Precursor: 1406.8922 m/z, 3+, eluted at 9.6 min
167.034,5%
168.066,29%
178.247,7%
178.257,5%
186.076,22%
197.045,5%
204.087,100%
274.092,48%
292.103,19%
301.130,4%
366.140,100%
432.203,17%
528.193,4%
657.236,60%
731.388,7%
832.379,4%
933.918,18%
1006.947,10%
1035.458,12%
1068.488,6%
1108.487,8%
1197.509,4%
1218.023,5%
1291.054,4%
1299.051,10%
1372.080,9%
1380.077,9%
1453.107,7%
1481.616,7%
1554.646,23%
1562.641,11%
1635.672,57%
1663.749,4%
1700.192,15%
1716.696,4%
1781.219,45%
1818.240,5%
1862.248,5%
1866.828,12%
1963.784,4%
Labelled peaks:
ox HexHexNAc	366.140
ox HexNAc	204.087
ox HexHexNAcNeuAc	657.236
ox NeuAc-H2O	274.092
ox HexNAc-2H2O	168.066
ox HexNAc-H2O	186.076
ox NeuAc	292.103
Y1(2+)	933.918
y(3)	432.203
Y1	1866.828
Y2(2+)	1035.458
Y1+Fuc(2+)	1006.947
Y2+Fuc(2+)	1108.487
y(6)	731.388
Y0(2+)	832.379
ox Hex2HexNAc	528.193
Y0	1663.749
b(2)	301.130
Y4(2+)	1197.509
ID: HYTN(HexNAc5Hex5Fuc1NeuAc2)SSQDVTVPC(cam)R via the M+1 peak
P(correct): 90%
Mods: an N-glycan of composition HexNAc5Hex5Fuc1NeuAc2 on N4 and carbamidomethylation on C13; Chemical formula: C166H265N29O95S; Residues the ladder does not order: H1-Y2, T3-D8, V9-V11, P12-R14

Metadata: The sample is from Homo sapiens. Proteins were cut into peptides with trypsin. Acquisition details: instrument Orbitrap Fusion Lumos, fragmentation HCD.